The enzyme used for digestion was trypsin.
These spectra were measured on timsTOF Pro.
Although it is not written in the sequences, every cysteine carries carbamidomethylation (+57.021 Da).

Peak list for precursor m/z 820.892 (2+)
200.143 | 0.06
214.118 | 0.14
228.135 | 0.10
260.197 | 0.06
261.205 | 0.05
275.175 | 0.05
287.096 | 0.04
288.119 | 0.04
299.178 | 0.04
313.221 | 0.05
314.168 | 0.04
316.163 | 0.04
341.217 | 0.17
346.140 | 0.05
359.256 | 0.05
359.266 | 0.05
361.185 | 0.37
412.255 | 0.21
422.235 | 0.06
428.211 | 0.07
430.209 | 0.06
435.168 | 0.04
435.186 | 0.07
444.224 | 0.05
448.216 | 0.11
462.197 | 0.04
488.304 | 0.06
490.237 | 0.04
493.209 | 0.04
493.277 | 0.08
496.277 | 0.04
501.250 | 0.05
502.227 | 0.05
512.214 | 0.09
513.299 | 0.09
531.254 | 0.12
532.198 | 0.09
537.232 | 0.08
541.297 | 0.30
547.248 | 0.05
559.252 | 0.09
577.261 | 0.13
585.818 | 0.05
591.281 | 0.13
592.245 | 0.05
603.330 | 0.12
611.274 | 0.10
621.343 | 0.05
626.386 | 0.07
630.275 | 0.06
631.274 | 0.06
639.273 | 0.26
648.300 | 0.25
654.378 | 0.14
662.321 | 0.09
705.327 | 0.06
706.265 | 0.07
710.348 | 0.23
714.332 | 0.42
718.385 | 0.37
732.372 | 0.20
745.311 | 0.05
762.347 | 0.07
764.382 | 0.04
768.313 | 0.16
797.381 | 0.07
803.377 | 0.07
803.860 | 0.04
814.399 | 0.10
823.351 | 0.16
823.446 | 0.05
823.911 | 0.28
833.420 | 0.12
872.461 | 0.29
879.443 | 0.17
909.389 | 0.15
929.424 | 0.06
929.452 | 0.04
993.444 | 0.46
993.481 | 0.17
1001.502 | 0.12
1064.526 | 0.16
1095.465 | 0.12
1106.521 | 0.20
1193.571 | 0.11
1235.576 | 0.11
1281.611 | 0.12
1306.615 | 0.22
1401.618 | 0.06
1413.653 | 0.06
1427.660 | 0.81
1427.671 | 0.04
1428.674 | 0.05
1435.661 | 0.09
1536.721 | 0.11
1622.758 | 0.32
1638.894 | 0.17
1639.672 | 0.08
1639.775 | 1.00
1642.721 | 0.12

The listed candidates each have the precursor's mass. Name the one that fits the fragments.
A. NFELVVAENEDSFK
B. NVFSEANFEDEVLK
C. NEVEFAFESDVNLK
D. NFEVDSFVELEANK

Best fit: B
How many b and y ions does each candidate match? 0 for A, 17 for B, 1 for C and 1 for D.

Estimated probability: 99%
Identified fragments: 260.197 = y_2 | 359.266 = y_3 | 488.304 = y_4 | 603.330 = y_5 | 732.372 = y_6 | 879.443 = y_7 | 993.481 = y_8 | 1064.526 = y_9 | 1193.571 = y_10 | 1427.671 = y_12 | 714.332 = y_12 2+ | 214.118 = b_2 | 361.185 = b_3 | 448.216 = b_4 | 577.261 = b_5 | 648.300 = b_6 | 762.347 = b_7 | 705.327 = y_12-H2O 2+ | 430.209 = b_4-H2O | 559.252 = b_5-H2O | 631.274 = b_6-NH3 | 745.311 = b_7-NH3 | 288.119 = internal SEA | 435.186 = internal FSEA | 462.197 = internal EANF | 1428.674 = y_12 isotope